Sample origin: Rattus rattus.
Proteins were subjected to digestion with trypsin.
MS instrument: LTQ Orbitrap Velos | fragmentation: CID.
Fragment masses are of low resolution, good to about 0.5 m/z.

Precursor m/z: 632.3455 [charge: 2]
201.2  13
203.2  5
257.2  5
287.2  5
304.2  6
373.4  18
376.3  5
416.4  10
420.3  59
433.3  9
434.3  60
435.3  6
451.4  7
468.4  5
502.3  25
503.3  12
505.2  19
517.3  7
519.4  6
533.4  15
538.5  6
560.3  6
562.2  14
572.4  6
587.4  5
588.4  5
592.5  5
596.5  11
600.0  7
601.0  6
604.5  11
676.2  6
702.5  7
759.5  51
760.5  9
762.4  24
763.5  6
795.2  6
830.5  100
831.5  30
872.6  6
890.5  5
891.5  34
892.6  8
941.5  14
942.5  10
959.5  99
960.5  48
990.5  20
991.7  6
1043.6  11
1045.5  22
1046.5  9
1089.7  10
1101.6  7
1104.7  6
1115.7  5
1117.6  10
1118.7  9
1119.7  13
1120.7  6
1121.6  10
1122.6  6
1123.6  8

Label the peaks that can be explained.
y2-NH3+ = 257.2 | y3+ = 373.4 | b1+ = 434.3 | b1+ isotope = 435.3 | y4+ = 502.3 | b2+ = 505.2 | b3+ = 562.2 | y6+ = 702.5 | y7+ = 759.5 | y7+ isotope = 760.5 | b5+ = 762.4 | b5+ isotope = 763.5 | y8+ = 830.5 | y8+ isotope = 831.5 | b6+ = 891.5 | b6+ isotope = 892.6 | b7+ = 990.5 | b7+ isotope = 991.7 | b8+ = 1089.7

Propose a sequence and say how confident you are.
- [iTRAQ8plex]-EAGAEEVVR [firm, 99%]

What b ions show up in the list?
b1, b2, b3, b5, b6, b7 and b8.